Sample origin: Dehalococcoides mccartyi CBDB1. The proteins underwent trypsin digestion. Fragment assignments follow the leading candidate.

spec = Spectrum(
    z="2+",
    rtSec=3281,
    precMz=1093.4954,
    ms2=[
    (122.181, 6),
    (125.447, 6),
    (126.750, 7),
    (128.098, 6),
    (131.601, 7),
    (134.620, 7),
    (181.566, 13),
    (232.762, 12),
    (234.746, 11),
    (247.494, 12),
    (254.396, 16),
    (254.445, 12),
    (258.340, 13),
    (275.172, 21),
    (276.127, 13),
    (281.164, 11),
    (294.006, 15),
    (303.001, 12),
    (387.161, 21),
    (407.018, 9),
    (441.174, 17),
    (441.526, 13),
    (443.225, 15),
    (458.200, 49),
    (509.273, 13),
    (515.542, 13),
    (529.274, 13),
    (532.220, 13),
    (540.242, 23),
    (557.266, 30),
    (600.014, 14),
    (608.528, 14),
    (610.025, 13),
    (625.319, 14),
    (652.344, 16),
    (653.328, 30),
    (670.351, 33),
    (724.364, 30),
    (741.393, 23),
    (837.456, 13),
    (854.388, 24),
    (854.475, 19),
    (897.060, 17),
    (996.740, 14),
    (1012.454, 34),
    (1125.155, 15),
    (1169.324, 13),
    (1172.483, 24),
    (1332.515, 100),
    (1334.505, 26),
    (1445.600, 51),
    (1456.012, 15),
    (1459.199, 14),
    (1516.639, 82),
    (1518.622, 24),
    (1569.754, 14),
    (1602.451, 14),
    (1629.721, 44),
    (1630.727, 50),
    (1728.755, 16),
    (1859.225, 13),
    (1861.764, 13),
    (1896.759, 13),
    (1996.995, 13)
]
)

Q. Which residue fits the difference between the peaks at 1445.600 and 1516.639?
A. The separation is 71.039, consistent with alanine (A) at residue mass 71.037.

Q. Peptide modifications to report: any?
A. Yes, specifically carbamidomethylation on C10, carbamidomethylation on C11 and carbamidomethylation on C15.

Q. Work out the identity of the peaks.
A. y3 = 275.172 | y5 = 509.273 | y8 = 854.388 | y10 = 1012.454 | y11 = 1172.483 | y12 = 1332.515 | y13 = 1445.600 | y14 = 1516.639 | y15 = 1629.721 | b4 = 387.161 | b5 = 458.200 | b6 = 557.266 | b7 = 670.351 | b8 = 741.393 | b9 = 854.475 | b5-NH3 = 441.174 | b6-NH3 = 540.242 | b7-H2O = 652.344 | b7-NH3 = 653.328 | b8-NH3 = 724.364 | b9-NH3 = 837.456 | a6 = 529.274 | y15 isotope = 1630.727

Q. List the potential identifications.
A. NSGQAVIAIC(+57.02)C(+57.02)GTGC(+57.02)QAYGAK
Estimated confidence: confident

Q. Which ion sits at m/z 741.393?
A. m/z 741.393 is labelled b8, which refers to the first 8 residues (NSGQAVIA), charge 1+.

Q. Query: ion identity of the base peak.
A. The annotation at m/z 1332.515 is y12, which stands for the last 12 residues (CCGTGCQAYGAK), charge 1+.